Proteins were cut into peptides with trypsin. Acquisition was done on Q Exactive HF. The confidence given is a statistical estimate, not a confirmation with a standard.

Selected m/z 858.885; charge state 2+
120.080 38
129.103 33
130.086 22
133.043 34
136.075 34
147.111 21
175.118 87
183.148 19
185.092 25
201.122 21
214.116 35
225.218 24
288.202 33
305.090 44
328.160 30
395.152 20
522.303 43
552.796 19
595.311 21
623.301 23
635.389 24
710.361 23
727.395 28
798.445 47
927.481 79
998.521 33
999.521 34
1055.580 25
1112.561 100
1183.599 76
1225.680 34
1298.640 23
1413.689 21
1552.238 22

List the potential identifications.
{"SGC(cam)NDANAEYIAYLR": 0.99}

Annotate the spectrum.
133.043 -> immonium C(cam), 136.075 -> immonium Y, 175.118 -> y1, 288.202 -> y2, 305.090 -> b3, 522.303 -> y4, 635.389 -> y5, 798.445 -> y6, 927.481 -> y7, 998.521 -> y8, 999.521 -> y8 13C, 1112.561 -> y9, 1183.599 -> y10, 1298.640 -> y11

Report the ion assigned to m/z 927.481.
m/z 927.481 is labelled y7, which refers to the last 7 residues (EYIAYLR), charge 1+.

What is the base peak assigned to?
m/z 1112.561, ion y9, the last 9 residues (NAEYIAYLR), charge 1+.

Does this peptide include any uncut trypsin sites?
No missed sites.

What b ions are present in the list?
b3.